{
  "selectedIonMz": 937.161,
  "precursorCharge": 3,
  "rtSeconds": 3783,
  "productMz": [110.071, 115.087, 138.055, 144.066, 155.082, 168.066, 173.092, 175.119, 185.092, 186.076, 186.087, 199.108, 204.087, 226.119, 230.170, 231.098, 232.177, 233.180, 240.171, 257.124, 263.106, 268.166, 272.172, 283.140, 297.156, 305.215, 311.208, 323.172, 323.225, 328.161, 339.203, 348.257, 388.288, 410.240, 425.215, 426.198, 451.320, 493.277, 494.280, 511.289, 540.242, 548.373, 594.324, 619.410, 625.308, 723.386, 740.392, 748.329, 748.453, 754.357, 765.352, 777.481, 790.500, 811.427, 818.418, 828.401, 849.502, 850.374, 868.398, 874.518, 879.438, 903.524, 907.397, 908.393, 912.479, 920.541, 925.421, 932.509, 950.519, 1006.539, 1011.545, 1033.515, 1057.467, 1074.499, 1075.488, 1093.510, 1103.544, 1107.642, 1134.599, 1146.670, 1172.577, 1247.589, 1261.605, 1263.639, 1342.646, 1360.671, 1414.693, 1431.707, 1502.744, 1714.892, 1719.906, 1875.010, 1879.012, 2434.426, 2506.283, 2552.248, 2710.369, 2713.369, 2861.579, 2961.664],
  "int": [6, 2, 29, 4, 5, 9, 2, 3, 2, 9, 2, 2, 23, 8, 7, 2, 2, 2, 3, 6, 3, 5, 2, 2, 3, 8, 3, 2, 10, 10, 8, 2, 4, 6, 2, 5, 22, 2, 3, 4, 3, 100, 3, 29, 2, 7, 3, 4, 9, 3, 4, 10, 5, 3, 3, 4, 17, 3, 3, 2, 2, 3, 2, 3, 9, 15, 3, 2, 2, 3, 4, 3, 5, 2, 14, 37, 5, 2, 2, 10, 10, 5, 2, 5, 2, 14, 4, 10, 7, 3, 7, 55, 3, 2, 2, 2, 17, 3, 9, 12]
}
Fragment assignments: 451.320 -> y(1) +K(tmtpro), 548.373 -> y(2) +P, 619.410 -> y(3) +A, 748.453 -> y(4) +E, 849.502 -> y(5) +T, 920.541 -> y(6) +A, 186.087 -> b(2) +QG, 257.124 -> b(3) +A, 328.161 -> b(4) +A, 425.215 -> b(5) +P, 850.374 -> b(9)-NH3, 907.397 -> b(10)-NH3, 1074.499 -> b(12)-H2O, 1075.488 -> b(12)-NH3, 1342.646 -> b(15)-NH3, 226.119 -> internal-GPA, 268.166 -> internal-PGL, 297.156 -> internal-APQ, 323.172 -> internal-GPAP, 339.203 -> internal-APGL, 410.240 -> internal-PGLAA, 426.198 -> internal-PQAE, 511.289 -> internal-PGLAAT, 540.242 -> internal-PQAEN, 305.215 -> whole tag
Possible peptides:
1. QGAAPQAENGPAPGLAATTSVATEAPK(tmtpro): high
Modified residues: a TMTpro tag on K27 | Chemical formula: C114[13C]7H198N32[15N]2O42 | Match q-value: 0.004 | Protein's organism: Rattus norvegicus | Neutral mass: 2808.461 Da

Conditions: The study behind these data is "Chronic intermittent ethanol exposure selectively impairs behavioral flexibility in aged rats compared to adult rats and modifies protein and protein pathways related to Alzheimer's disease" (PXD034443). The origin of the sample is Rattus norvegicus. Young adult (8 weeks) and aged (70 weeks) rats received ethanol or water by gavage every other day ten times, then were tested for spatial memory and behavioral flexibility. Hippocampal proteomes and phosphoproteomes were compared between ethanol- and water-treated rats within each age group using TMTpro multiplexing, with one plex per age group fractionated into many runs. Sample conditions: material: hippocampus; time: young adult (8 weeks old at start); tmt mix: ethanol gavage and water gavage rats; fraction: 12. Protease for the digest: trypsin. The mass spectrometer used for acquisition was Q Exactive HF.